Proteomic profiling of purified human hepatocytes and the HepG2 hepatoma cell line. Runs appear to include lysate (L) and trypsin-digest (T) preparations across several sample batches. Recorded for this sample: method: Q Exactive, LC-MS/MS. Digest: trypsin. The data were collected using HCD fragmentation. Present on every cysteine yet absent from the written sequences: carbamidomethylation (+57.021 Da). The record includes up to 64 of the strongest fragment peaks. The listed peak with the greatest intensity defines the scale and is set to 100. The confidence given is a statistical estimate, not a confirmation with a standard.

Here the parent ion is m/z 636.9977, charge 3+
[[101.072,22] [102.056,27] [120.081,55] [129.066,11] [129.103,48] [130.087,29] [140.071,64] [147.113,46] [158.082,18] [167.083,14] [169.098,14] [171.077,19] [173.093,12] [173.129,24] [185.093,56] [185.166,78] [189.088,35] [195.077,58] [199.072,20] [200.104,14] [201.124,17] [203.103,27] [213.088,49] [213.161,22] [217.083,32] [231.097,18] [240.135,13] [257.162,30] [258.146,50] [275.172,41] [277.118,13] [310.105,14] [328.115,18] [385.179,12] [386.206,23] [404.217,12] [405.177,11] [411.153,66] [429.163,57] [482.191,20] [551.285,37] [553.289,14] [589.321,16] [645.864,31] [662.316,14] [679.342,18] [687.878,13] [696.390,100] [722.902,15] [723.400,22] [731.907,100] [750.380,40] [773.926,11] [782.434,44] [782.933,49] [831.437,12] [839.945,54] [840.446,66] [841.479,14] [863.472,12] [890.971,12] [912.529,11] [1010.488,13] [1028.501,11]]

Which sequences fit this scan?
{"ETDTATLRASLAQFEQK": "high, 99%"}

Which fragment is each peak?
731.907,y13++
696.390,y12++
840.446,y15++ isotope
429.163,b4-H2O
120.081,immonium F
839.945,y15++
258.146,y2-NH3
213.088,b2-H2O
782.933,y14++ isotope
129.103,y1-H2O
147.113,y1
782.434,y14++
275.172,y2
750.380,y6
551.285,y4
189.088,int TD-CO
217.083,int TD
645.864,y11++
257.162,y2-H2O
130.087,y1-NH3
102.056,a1
203.103,a2
173.129,int SL-CO
386.206,y3-H2O
723.400,y13-NH3++
101.072,immonium Q
199.072,int TD-H2O
679.342,y5
328.115,b3-H2O
231.097,b2
201.124,int SL
589.321,y10++
722.902,y13-H2O++
662.316,y5-NH3
200.104,int AQ
687.878,y12-NH3++
277.118,int FE
404.217,y3
831.437,y15-NH3++
863.472,y7
173.093,int TA
405.177,int QFE
1028.501,b10-H2O